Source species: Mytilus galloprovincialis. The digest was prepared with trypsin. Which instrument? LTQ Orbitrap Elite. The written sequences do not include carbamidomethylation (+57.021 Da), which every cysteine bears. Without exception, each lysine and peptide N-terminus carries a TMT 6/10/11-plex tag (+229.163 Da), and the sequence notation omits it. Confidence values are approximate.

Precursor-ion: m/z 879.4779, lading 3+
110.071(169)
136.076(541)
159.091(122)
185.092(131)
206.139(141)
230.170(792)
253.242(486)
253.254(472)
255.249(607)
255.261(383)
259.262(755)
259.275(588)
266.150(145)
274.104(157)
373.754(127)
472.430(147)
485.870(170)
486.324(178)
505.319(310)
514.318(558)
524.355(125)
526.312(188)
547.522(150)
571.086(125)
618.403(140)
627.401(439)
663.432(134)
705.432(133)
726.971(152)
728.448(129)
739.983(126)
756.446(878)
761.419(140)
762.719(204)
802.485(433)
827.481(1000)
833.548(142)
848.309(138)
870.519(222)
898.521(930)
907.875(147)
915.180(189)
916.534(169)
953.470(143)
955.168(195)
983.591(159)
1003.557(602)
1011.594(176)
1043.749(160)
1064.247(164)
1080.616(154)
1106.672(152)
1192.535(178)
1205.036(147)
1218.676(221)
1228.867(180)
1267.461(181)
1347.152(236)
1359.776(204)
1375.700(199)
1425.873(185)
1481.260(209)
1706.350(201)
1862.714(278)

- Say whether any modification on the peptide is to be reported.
  No, nothing to report.

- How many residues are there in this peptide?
  Length: 22 residues.

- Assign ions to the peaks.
  - y2, 505.319
- y3, 618.403
- y4, 705.432
- y5, 802.485
- y6, 916.534
- y7, 1003.557
- y11, 1375.700
- b4, 514.318
- b5, 627.401
- b6, 756.446
- b7, 827.481
- b8, 898.521
- b9, 1011.594
- b10-H2O, 1080.616
- a4, 486.324
- a6, 728.448
- a8, 870.519
- int TGD, 274.104
- immonium Y, 136.076
- tag ion, 230.170

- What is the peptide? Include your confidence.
  1) AGGVIEAAISYTGDVSNPSLEK 99%

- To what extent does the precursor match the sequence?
  Error +0.3 ppm vs. calculated m/z 879.4776.

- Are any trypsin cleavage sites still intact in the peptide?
  None present.